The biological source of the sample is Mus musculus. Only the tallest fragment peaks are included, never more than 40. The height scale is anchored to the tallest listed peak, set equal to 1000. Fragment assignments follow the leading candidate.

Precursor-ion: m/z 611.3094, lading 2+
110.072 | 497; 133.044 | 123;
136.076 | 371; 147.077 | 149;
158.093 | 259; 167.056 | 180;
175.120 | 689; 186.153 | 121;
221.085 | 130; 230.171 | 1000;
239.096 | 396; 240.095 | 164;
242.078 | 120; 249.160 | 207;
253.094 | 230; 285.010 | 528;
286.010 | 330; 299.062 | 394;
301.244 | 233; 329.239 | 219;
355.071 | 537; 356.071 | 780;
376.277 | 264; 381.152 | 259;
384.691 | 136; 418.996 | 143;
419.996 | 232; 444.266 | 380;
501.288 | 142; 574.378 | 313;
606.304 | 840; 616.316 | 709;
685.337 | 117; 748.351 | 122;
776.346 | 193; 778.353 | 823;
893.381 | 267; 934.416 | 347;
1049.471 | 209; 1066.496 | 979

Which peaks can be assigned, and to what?
133.044 → immonium C(cam)
158.093 → y(1)-NH3+
175.120 → y(1)+
230.171 → whole tag
301.244 → a(1)+
329.239 → b(1)+
444.266 → b(2)+
501.288 → b(3)+
606.304 → y(5)+
616.316 → b(4)+
748.351 → a(5)+
776.346 → b(5)+
778.353 → y(7)+
893.381 → y(8)+
934.416 → b(7)+

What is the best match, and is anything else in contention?
[TMT6plex]-VDGN[Deamidated]C[Carbamidomethyl]TGLR (prob. 0.99)

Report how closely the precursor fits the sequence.
Error in ppm: +1.7 (calculated m/z 611.3084).

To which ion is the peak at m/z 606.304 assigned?
The peak at m/z 606.304 is the ion y(5)+, which here means the last 5 residues (CTGLR), charge 1+.

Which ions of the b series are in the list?
b1, b2, b3, b4, b5 and b7.

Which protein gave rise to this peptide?
Pancreatic alpha-amylase 2a5 (Amy2a5, P00688), residues 470 to 478.